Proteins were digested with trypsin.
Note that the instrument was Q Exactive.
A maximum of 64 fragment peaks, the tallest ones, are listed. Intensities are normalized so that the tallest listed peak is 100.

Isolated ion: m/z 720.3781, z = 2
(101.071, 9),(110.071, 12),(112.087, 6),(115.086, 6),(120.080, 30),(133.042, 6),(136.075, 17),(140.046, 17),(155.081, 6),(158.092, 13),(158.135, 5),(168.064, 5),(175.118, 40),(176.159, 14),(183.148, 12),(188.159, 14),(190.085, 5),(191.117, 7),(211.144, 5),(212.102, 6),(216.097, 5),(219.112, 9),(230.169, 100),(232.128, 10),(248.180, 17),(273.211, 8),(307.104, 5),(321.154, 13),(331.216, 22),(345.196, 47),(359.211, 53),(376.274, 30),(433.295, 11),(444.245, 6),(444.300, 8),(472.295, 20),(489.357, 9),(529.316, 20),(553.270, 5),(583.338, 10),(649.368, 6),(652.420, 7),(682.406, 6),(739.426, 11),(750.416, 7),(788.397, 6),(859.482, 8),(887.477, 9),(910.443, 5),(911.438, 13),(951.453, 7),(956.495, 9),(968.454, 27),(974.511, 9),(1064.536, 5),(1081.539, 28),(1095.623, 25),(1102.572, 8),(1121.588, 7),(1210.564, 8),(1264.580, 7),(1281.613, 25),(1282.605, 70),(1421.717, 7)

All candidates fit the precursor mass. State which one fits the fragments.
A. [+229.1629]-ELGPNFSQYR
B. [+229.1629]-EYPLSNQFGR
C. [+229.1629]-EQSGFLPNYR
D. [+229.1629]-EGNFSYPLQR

A
b and y ions matched: 11 for A, 3 for B, 4 for C and 3 for D.

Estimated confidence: confident
Ion assignments: 175.118 y1 +R; 553.270 y4 +SQY; 911.438 y7 +PNF; 968.454 y8 +G; 1081.539 y9 +L; 359.211 b1 +[+229.1629]-E; 472.295 b2 +L; 529.316 b3 +G; 887.477 b6 +PNF; 974.511 b7 +S; 1102.572 b8 +Q; 158.092 y1-NH3; 321.154 y2-NH3; 956.495 b7-H2O; 331.216 a1; 444.300 a2; 859.482 a6; 101.071 immonium Q; 112.087 immonium R-NH3; 120.080 immonium F; 136.075 immonium Y; 230.169 intact tag